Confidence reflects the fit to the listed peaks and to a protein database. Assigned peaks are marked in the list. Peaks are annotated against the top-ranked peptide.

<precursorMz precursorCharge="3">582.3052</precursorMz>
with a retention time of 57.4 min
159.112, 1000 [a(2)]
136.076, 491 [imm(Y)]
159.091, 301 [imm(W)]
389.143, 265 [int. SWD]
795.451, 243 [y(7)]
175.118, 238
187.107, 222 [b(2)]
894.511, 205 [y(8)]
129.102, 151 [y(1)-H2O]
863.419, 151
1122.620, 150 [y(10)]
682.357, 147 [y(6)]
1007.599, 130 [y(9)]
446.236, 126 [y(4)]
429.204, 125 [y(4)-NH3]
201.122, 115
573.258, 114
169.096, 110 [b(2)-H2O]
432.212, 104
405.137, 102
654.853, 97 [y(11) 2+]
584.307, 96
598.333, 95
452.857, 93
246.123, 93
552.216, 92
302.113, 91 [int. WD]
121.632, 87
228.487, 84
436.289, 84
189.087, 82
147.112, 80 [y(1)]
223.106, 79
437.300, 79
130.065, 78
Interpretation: SVYSWDIVIVHQGNK
Posterior probability: 99%
Next best: nothing close
Mods: none
Elemental formula: C80H121N21O23
Monoisotopic mass: 1743.8944 Da
Backbone bonds with an ion: 9 of 14
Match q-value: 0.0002
Order not fixed by the main ion series: S1-V2, Y3-S4, V10-H11, Q12-N14

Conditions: Material from Aspergillus brasiliensis CBS 101740 was analysed. The sample: strain: CBS 101740; material: conidia; treatment: pulsed light; dose: 1.24 J/cm2. Proteolytic enzyme: trypsin. Instrument used: Q Exactive HF.